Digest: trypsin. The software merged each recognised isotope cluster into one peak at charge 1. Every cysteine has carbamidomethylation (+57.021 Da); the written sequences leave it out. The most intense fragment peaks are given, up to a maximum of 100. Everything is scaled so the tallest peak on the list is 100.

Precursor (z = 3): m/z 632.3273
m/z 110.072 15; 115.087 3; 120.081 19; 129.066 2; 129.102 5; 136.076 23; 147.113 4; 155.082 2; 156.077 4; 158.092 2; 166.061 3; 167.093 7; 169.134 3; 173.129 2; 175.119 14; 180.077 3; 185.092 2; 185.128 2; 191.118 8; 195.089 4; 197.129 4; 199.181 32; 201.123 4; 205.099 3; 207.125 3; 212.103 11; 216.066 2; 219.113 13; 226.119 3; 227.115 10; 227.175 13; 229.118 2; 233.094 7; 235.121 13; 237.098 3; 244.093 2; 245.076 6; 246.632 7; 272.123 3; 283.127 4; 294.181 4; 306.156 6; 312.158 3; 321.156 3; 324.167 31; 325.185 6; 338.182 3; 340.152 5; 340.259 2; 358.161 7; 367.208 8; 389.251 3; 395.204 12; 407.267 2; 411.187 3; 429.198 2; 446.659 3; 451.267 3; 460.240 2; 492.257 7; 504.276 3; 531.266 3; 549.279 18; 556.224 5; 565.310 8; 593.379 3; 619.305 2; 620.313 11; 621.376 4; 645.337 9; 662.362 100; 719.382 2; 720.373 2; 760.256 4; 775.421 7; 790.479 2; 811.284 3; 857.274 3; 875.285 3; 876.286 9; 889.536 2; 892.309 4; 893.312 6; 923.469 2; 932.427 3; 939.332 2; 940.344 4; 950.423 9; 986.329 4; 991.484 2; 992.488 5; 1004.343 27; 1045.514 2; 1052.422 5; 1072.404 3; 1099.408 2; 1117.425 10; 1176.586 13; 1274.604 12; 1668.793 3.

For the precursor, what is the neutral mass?
Computed: 1893.960 Da. Method: (m/z − 1.00728) × 3.

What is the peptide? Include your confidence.
LLSLGHPVEDDVAGPAPHA
Confidence: confident

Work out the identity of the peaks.
mz,ion
227.115,y2
324.167,y3
395.204,y4
492.257,y5
246.632,y5++
549.279,y6
620.313,y7
719.382,y8
1274.604,y13
1668.793,y17
227.175,b2
621.376,b6
1176.586,b11
306.156,y3-H2O
199.181,a2
593.379,a6
226.119,int. AGP
325.185,int. VAGP
556.224,int. PVEDD
110.072,imm(H)

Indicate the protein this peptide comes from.
SFRICE_013160 (SFRICE_013160, A0A2H1WYS6, Spodoptera frugiperda), residues 799 to 817.

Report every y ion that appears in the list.
y2, y3, y4, y5, y6, y7, y8, y13 and y17.

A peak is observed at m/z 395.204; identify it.
m/z 395.204 is identified as y4, representing the last 4 residues (APHA), charge 1+.